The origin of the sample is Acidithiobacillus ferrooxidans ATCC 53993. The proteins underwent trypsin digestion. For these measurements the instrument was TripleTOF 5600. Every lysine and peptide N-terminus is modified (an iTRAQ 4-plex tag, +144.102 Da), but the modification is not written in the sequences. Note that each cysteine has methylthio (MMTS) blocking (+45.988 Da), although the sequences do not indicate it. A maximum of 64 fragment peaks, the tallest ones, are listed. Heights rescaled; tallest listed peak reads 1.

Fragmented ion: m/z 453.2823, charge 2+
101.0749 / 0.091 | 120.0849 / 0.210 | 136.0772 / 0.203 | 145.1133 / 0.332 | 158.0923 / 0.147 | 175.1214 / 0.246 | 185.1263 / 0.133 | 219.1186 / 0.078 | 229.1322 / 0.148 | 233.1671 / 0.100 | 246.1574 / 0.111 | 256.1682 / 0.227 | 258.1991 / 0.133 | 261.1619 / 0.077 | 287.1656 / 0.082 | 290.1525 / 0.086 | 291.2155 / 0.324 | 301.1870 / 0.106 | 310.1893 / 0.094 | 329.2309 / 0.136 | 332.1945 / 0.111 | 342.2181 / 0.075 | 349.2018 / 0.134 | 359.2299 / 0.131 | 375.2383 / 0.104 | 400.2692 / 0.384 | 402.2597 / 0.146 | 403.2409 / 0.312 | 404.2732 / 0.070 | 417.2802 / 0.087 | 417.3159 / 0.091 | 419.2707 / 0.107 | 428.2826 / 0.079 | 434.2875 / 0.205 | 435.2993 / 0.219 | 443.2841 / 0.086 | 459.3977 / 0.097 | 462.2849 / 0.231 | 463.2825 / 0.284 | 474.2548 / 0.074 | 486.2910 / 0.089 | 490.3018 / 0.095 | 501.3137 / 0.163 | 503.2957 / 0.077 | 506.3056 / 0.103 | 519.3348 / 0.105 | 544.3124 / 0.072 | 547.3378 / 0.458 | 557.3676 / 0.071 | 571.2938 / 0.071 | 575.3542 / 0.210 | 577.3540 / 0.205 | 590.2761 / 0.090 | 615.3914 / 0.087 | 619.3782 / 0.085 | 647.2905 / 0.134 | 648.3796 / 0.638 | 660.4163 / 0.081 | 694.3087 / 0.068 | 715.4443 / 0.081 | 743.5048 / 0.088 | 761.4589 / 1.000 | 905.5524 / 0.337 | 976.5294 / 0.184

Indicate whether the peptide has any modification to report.
The answer is no.

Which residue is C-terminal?
R, that is, arginine.

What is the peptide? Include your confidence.
LAAFLAR
Confidence: 0.99

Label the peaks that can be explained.
648.3796 is y6; 547.3378 is b4; 400.2692 is b3; 175.1214 is y1; 577.3540 is y5; 229.1322 is y2-NH3; 158.0923 is y1-NH3; 329.2309 is b2; 246.1574 is y2; 506.3056 is y4; 290.1525 is internal AAF; 660.4163 is b5; 342.2181 is y3-NH3

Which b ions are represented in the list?
b2, b3, b4 and b5.

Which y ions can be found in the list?
y1, y2, y4, y5 and y6.

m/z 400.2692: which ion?
m/z 400.2692 = b3; the first 3 residues (LAA), charge 1+.

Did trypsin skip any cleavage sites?
There are none.